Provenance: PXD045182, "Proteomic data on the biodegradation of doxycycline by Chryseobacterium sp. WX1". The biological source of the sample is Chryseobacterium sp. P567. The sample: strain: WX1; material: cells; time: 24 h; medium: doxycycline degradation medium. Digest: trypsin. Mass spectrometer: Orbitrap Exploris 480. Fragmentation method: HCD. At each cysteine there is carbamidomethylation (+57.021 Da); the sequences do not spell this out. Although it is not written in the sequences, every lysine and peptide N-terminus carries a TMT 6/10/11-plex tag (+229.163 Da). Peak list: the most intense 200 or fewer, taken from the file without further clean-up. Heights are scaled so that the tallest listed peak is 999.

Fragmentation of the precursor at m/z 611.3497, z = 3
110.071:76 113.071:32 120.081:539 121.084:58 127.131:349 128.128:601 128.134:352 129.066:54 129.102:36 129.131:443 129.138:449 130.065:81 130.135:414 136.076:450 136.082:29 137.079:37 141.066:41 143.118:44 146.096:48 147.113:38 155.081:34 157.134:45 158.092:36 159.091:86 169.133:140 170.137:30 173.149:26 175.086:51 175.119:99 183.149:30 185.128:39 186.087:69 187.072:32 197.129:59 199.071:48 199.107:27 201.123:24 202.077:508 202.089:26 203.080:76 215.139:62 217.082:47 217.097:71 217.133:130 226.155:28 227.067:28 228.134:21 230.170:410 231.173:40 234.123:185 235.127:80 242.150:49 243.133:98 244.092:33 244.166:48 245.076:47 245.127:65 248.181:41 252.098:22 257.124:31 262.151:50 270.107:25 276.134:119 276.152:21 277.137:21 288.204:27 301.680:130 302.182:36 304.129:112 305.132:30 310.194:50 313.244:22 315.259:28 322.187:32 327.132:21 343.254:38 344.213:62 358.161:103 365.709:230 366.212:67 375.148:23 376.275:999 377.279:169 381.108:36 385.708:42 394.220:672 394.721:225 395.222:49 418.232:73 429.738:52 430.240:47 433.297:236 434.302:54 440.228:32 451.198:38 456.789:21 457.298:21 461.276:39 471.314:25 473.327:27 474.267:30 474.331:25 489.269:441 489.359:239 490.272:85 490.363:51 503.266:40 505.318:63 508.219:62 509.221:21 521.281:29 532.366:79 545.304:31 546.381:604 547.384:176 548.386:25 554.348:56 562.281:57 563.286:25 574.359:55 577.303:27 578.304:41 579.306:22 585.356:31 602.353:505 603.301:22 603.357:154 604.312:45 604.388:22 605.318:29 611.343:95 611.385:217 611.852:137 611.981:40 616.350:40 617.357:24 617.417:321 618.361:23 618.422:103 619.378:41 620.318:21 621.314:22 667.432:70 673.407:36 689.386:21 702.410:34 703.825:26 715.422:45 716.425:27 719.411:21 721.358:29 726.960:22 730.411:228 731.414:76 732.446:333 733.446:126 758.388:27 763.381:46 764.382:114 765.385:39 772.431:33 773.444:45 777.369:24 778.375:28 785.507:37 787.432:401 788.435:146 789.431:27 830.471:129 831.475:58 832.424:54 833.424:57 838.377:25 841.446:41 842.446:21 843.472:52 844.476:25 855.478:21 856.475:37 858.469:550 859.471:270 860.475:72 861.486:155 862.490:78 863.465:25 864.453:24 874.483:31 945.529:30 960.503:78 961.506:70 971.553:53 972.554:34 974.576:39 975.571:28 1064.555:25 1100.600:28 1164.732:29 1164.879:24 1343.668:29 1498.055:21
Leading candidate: GMALQGALEDAGIK
Est. probability: 99%
Next best: none found
Cleavages seen: 12 of 13 | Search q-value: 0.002 | Observed mass: 1831.027 Da
Identified fragments: 127.131 -> reporter ion | 128.128 -> reporter ion | 128.134 -> reporter ion | 129.066 -> int(GA) | 129.131 -> reporter ion | 129.138 -> reporter ion | 130.135 -> reporter ion | 157.134 -> int(AL-CO) | 158.092 -> int(QG-CO) | 185.128 -> int(AL) | 186.087 -> int(QG) | 187.072 -> int(DA) | 215.139 -> int(LE-CO) | 217.082 -> int(ED-CO) | 227.067 -> int(ED-H2O) | 230.170 -> tag ion | 231.173 -> tag ion iso1 | 242.150 -> int(LQ) | 243.133 -> int(LE) | 244.092 -> int(DAG) | 245.076 -> int(ED) | 257.124 -> int(QGA) | 358.161 -> int(LED) | 376.275 -> y1 | 377.279 -> y1 iso1 | 418.232 -> b2 | 461.276 -> a3 | 489.269 -> b3 | 489.359 -> y2 | 490.272 -> b3 iso1 | 490.363 -> y2 iso1 | 546.381 -> y3 | 547.384 -> y3 iso1 | 548.386 -> y3 iso2 | 574.359 -> a4 | 602.353 -> b4 | 603.357 -> b4 iso1 | 617.417 -> y4 | 618.422 -> y4 iso1 | 715.422 -> y5-NH3 | 716.425 -> y5-NH3 iso1 | 730.411 -> b5 | 731.414 -> b5 iso1 | 732.446 -> y5 | 733.446 -> y5 iso1 | 787.432 -> b6 | 788.435 -> b6 iso1 | 789.431 -> b6 iso2 | 830.471 -> a7 | 831.475 -> a7 iso1 | 841.446 -> b7-NH3 | 842.446 -> b7-NH3 iso1 | 843.472 -> y6-H2O | 844.476 -> y6-H2O iso1 | 858.469 -> b7 | 859.471 -> b7 iso1 | 860.475 -> b7 iso2 | 861.486 -> y6 | 862.490 -> y6 iso1 | 971.553 -> b8 | 972.554 -> b8 iso1 | 974.576 -> y7 | 975.571 -> y7 iso1 | 1100.600 -> b9